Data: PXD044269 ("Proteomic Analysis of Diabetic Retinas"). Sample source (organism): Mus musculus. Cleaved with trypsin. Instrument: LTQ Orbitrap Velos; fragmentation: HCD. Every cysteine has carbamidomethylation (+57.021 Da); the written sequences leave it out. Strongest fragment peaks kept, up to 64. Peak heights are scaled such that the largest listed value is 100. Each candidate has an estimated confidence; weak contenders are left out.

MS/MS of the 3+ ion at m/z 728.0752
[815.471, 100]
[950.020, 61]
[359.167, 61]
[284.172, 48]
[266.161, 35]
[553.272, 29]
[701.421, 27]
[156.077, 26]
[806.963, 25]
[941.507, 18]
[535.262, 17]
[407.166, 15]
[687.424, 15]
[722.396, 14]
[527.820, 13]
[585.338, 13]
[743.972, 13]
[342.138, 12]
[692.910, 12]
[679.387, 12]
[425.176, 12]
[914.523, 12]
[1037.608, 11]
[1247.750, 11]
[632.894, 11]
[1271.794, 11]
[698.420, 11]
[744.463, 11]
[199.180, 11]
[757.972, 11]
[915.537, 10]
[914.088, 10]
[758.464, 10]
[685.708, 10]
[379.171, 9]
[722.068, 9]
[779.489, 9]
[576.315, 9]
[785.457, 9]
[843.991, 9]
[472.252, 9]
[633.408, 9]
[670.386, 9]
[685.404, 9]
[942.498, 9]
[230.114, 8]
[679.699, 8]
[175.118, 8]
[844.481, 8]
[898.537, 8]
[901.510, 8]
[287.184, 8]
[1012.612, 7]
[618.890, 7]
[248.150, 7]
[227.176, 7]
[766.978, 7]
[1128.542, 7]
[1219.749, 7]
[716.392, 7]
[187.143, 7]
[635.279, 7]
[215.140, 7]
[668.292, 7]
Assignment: RSDILLSLRPLHIDGPDHK
Conf.: 99%
Molecular formula: C96H160N30O28; Monoisotopic mass: 2181.2018 Da; Neutral mass: 2181.204 Da
Identified fragments: 284.172 (y2), 553.272 (y5), 668.292 (y6), 359.167 (b3), 472.252 (b4), 585.338 (b5), 698.420 (b6), 785.457 (b7), 898.537 (b8), 527.820 (b9++), 632.894 (b11++), 701.421 (b12++), 757.972 (b13++), 815.471 (b14++), 843.991 (b15++), 950.020 (b17++), 266.161 (y2-H2O), 535.262 (y5-H2O), 342.138 (b3-NH3), 1037.608 (b9-NH3), 1247.750 (b11-NH3), 692.910 (b12-NH3++), 806.963 (b14-NH3++), 941.507 (b17-NH3++), 722.068 (precursor-H2O+++), 722.396 (precursor-NH3+++), 199.180 (internal IL-CO), 227.176 (internal IL), 407.166 (internal GPDH), 576.315 (internal PLHID)